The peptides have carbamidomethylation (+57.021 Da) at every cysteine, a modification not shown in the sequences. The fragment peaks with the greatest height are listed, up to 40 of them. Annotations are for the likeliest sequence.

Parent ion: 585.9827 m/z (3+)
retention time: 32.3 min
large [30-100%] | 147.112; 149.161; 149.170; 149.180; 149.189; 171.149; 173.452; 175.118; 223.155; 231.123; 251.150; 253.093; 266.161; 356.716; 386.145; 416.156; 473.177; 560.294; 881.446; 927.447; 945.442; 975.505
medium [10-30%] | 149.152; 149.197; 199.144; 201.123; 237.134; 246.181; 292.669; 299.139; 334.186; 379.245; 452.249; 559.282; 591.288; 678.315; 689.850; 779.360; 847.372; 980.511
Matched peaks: 147.112 y1, 266.161 b2, 356.716 b6^2, 379.245 b3, 591.288 y10^2, 881.446 y8-CH4SO, 945.442 y8, 980.511 y9-CH4SO
First choice: KHIPVHVTEQM[Oxidation]VGHK
Estimated confidence: 90%
Monoisotopic mass: 1754.9250 Da; Error: +0.7 ppm; Intensity explained: 17%; Backbone bonds with an ion: 6 of 14; Protein match: Small ribosomal subunit protein uS19 (rpsS, Q8RIF9); Measured neutral mass: 1754.926 Da

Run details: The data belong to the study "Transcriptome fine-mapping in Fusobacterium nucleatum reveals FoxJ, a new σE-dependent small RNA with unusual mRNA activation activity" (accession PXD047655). The material is from Fusobacterium nucleatum subsp. nucleatum ATCC 23726. Recorded for this sample: strain: ATCC 23726; material: cells; genome: NZ_CP028109.1. Enzyme: trypsin. Spectra were recorded on Orbitrap Fusion using HCD fragmentation.